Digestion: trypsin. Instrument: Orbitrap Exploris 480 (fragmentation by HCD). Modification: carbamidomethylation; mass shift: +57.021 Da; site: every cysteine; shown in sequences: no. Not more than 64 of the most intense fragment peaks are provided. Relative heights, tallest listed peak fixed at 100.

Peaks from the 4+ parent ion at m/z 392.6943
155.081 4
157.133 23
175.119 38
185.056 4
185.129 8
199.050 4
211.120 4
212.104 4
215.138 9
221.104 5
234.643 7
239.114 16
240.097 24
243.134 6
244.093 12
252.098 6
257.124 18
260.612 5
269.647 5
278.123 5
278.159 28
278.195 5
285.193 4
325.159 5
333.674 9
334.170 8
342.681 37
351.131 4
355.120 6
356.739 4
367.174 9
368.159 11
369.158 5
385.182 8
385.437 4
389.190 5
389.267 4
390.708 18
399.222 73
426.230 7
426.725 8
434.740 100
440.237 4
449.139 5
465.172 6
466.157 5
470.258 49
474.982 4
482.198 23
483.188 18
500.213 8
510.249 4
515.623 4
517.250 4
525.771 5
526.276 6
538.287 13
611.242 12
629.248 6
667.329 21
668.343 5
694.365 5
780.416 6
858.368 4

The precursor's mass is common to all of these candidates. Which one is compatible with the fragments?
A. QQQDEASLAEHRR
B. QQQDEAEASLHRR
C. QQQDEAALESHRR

C, QQQDEAALESHRR. b and y ion matches: 8 for A, 8 for B and 11 for C.

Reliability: confident
Peak identities:
ion	m/z
int AL-CO	157.133
y1	175.119
int AL	185.129
int LE-CO	215.138
y3²⁺	234.643
b2-H2O	239.114
b2-NH3	240.097
int LE	243.134
int QD	244.093
b2	257.124
y4-NH3²⁺	269.647
y4²⁺	278.159
y5-H2O²⁺	333.674
y5-NH3²⁺	334.170
y5²⁺	342.681
b3-H2O	367.174
b3-NH3	368.159
b3	385.182
y6-NH3²⁺	390.708
y6²⁺	399.222
y7-NH3²⁺	426.230
y7²⁺	434.740
y8²⁺	470.258
b4-H2O	482.198
b4	500.213
y9-H2O²⁺	525.771
y9-H2O²⁺+i	526.276
y4-NH3	538.287
b5-H2O	611.242
b5	629.248
y5-NH3	667.329
y6-NH3	780.416